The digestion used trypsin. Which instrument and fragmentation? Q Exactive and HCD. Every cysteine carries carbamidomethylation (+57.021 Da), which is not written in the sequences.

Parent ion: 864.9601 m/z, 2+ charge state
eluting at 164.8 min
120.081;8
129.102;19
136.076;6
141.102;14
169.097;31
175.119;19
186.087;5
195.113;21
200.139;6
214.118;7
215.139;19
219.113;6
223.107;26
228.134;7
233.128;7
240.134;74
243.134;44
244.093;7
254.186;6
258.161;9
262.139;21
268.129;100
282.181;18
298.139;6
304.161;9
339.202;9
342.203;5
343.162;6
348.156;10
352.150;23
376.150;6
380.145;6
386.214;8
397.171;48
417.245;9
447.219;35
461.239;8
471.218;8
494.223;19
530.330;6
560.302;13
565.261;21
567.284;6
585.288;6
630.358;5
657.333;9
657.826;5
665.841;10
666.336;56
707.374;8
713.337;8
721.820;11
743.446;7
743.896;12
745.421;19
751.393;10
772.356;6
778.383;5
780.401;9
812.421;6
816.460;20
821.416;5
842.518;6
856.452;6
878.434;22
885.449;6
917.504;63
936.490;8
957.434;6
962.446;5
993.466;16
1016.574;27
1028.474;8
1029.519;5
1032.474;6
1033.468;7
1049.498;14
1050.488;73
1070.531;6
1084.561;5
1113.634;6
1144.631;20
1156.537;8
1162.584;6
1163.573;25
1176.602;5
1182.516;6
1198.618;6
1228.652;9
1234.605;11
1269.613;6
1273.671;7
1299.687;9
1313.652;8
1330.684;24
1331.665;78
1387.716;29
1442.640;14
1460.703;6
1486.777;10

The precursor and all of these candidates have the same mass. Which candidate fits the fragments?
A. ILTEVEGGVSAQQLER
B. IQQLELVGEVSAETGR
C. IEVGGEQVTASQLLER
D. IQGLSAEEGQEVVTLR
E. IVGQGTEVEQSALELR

Option C. b and y ions matched in the spectrum: 3 for A, 1 for B, 19 for C, 1 for D and 6 for E.

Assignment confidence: confident
Ions assigned: y1 at 175.119; y2 at 304.161; y3 at 417.245; y4 at 530.330; y6 at 745.421; y7 at 816.460; y8 at 917.504; y9 at 1016.574; y10 at 1144.631; y11 at 1273.671; y12 at 1330.684; y13 at 1387.716; y14 at 1486.777; y14^2 at 743.896; b2 at 243.134; b3 at 342.203; b6 at 585.288; b7 at 713.337; b8 at 812.421; y12-NH3 at 1313.652; y12-NH3^2 at 657.333; b6-H2O at 567.284; a2 at 215.139; p-NH3^2 at 856.452; int(VGG) at 214.118; int(GGE) at 244.093; int(EVGG) at 343.162